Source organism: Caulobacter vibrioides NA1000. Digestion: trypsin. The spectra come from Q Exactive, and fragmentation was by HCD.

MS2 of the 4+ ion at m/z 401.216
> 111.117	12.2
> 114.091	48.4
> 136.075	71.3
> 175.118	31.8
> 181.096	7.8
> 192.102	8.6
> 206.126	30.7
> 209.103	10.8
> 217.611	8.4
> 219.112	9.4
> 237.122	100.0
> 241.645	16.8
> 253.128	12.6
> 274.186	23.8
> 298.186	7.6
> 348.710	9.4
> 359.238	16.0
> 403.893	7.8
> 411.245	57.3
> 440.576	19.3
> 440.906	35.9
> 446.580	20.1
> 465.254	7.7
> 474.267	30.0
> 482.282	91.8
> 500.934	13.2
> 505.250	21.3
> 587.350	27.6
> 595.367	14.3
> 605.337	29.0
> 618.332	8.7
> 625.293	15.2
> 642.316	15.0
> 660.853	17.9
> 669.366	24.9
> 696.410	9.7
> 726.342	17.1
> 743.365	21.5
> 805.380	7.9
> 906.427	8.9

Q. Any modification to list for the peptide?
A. No, none.

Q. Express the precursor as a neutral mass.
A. 1600.835 Da = 4 × (m/z − 1.00728).

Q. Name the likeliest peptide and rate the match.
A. TYQERLDTLAHVR [confident, 99%]

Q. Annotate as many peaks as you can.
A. y1 (175.118), y2 (274.186), y3 (411.245), y3^2 (206.126), y4 (482.282), y4^2 (241.645), y5 (595.367), y5^2 (298.186), y6 (696.410), y6^2 (348.710), y10^2 (605.337), y10^3 (403.893), y11^2 (669.366), y11^3 (446.580), y12^3 (500.934), b7 (906.427), y4-NH3 (465.254), y11-NH3^2 (660.853), a2 (237.122), internal-AH (209.103), immonium Y (136.075)

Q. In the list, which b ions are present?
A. b7.